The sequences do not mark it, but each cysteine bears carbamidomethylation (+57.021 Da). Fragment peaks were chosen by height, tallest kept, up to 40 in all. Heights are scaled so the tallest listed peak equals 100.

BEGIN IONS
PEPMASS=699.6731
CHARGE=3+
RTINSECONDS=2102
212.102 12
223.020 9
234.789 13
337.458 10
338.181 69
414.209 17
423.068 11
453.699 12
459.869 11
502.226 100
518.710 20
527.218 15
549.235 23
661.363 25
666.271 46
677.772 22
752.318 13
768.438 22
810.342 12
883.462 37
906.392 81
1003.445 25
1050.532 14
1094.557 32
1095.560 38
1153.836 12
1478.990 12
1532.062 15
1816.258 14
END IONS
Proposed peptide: IYLHQLDPNPPGPDSDYR
Certainty: high
PTMs: none
Intensity explained: 62%
From protein: ESX-1 secretion system protein EccCb1 (eccCb1, A0QNJ2)
Organism: Mycolicibacterium smegmatis
Measured neutral mass: 2095.997 Da
Fragment assignments: 212.102 int PN, 338.181 y2+, 414.209 int YLH, 453.699 y8++, 502.226 y9++, 752.318 y6+, 768.438 b6+, 883.462 b7+, 906.392 y8+, 1003.445 y9+, 1094.557 b9+, 1095.560 b9+ 13C

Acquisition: Organism of origin: Mycolicibacterium smegmatis. Experimental condition: material: cells; genotype: wild type (untagged); time: stationary phase (24 h); medium: Middlebrook 7H9 with 0.2% glycerol and 0.05% Tween 80; extract: anti-FLAG immunoprecipitation eluate. Peptides were generated by digestion with trypsin. Fragmentation: HCD; instrument: Orbitrap Fusion Lumos.